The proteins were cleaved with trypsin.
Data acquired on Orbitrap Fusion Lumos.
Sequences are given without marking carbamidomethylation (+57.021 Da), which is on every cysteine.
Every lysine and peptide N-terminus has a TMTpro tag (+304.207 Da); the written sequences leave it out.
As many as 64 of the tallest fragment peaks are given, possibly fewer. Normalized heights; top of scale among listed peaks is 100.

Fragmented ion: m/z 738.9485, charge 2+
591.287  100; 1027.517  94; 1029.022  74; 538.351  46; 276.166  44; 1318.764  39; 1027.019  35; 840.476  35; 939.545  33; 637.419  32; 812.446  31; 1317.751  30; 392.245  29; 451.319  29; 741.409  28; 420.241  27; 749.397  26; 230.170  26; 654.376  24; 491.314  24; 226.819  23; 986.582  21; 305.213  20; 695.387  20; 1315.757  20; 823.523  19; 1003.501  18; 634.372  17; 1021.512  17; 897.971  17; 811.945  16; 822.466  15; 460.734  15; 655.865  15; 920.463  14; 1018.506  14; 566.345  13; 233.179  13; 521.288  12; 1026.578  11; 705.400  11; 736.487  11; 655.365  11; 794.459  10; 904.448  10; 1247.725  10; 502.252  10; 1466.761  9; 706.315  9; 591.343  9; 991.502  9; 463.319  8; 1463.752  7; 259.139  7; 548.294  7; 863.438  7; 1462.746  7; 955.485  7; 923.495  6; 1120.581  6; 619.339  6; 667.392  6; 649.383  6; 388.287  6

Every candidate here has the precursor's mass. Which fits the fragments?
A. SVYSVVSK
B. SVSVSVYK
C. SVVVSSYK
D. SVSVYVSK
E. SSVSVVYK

Final answer: A, SVYSVVSK. Ion types: b and y; matched: 13 for A, 5 for B, 5 for C, 9 for D and 3 for E.

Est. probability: 99%
Peak identities:
538.351	y2
840.476	b5
939.545	b6
637.419	y3
392.245	b1
451.319	y1
741.409	b4
654.376	b3
491.314	b2
986.582	y6
305.213	tag ion
823.523	y5
822.466	b5-18
1026.578	b7
736.487	y4
463.319	a2
Probable co-eluting peptide: DQAEKEVVDWETR/3 at m/z 738.39, with y2 276.166, y4 591.287, b3 619.339, y5 706.315, y7 904.448